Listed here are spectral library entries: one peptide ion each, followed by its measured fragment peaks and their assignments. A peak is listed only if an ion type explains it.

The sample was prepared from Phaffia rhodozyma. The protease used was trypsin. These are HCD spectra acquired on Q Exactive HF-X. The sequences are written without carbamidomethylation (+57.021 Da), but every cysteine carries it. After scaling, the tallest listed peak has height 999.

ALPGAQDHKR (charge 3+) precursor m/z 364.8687
110.072: 452 imm. H
157.134: 955 a2
175.119: 522 y1
185.129: 307 b2
220.640: 470 y3²⁺
226.119: 163 int(PGA)
303.214: 123 y2
303.495: 999 y8³⁺
377.702: 130 y6²⁺
397.206: 274 y7-H2O²⁺
406.212: 756 y7²⁺
440.273: 313 y3
445.732: 182 y8-H2O²⁺
454.738: 891 y8²⁺
469.205: 188 int(PGAQD)
555.302: 205 y4
683.358: 125 y5
754.395: 103 y6
811.417: 361 y7
Assignment confidence: very strong

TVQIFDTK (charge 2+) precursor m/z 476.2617
120.081: 143 imm. F
129.102: 128 y1-H2O
130.086: 36 y1-NH3
147.113: 79 y1
173.128: 999 a2
201.123: 205 b2
214.155: 53 int(QI-CO)
228.134: 34 int(VQ)
230.150: 48 y2-H2O
242.150: 65 int(QI)
248.160: 290 y2
263.102: 43 int(FD)
329.179: 42 b3
363.187: 86 y3
367.197: 43 y6-H2O²⁺
504.245: 20 int(QIFD)
510.256: 153 y4
623.340: 94 y5
733.388: 79 y6-H2O
734.373: 192 y6-NH3
751.398: 152 y6
Assignment confidence: very strong

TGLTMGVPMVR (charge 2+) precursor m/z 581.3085
159.076: 225 b2
175.119: 268 y1
187.144: 204 int(LT-CO)
197.128: 76 int(VP)
215.139: 107 int(LT)
254.150: 82 b3-H2O
272.160: 229 b3
290.116: 80 int(TMG)
355.197: 218 b4-H2O
373.208: 161 b4
485.253: 157 y4-NH3
502.280: 707 y4
601.348: 132 y5
658.369: 999 y6
789.410: 624 y7
890.458: 871 y8
Assignment confidence: very strong

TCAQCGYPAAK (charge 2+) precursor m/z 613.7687
129.102: 50 y1-H2O
130.086: 44 y1-NH3
133.043: 43 imm. C(cam)
136.076: 24 imm. Y
147.113: 80 y1
169.097: 40 int(PA)
190.064: 19 int(CG-CO)
200.103: 39 int(AQ)
200.140: 28 y2-H2O
204.080: 47 int(CA-CO)
218.059: 44 int(CG)
218.150: 158 y2
232.075: 56 int(CA)
234.090: 167 a2
240.134: 98 int(PAA)
244.075: 30 b2-H2O
262.085: 530 b2
289.096: 18 int(QC)
289.187: 63 y3
315.112: 33 b3-H2O
333.122: 150 b3
360.133: 81 int(CAQ)
368.229: 53 y4-H2O
381.122: 72 int(CGY)
386.239: 999 y4
417.155: 18 int(AQCG)
461.181: 49 b4
509.181: 21 int(QCGY)
549.302: 70 y5
554.733: 24 y10-NH3²⁺
563.244: 28 y10²⁺
606.324: 239 y6
749.324: 25 y7-NH3
766.355: 380 y7
841.293: 18 b7
877.387: 175 y8-NH3
894.413: 135 y8
948.425: 25 y9-NH3
965.450: 519 y9
Assignment confidence: very strong

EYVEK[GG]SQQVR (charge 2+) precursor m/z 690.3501
136.076: 69 imm. Y
175.119: 343 y1
201.123: 44 int(VE-CO)
229.119: 122 int(VE)
265.118: 559 a2
274.187: 270 y2
275.102: 140 b2-H2O
293.113: 558 b2
354.177: 65 int(EK[GG]-H2O)
372.187: 88 int(EK[GG])
374.171: 143 b3-H2O
392.180: 81 b3
402.246: 191 y3
430.240: 136 y6²⁺
471.256: 80 int(VEK[GG])
485.757: 240 y7-H2O²⁺
494.763: 88 y7²⁺
503.213: 39 b4-H2O
530.304: 258 y4
544.297: 221 y8²⁺
600.308: 49 y5-NH3
617.336: 999 y5
681.345: 87 p-H2O²⁺
859.474: 528 y6
970.503: 74 y7-H2O
971.491: 54 y7-NH3
988.516: 722 y7
1087.585: 318 y8
Assignment confidence: very strong

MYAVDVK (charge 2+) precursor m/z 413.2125
129.102: 299 y1-H2O
130.086: 177 y1-NH3
136.076: 267 imm. Y
147.113: 348 y1
228.171: 59 y2-H2O
246.181: 611 y2
267.116: 999 a2
286.140: 332 int(AVD)
295.111: 141 b2
361.208: 175 y3
366.148: 65 b3
449.203: 194 int(YAVD)
460.277: 102 y4
531.314: 594 y5
694.377: 429 y6
Assignment confidence: very strong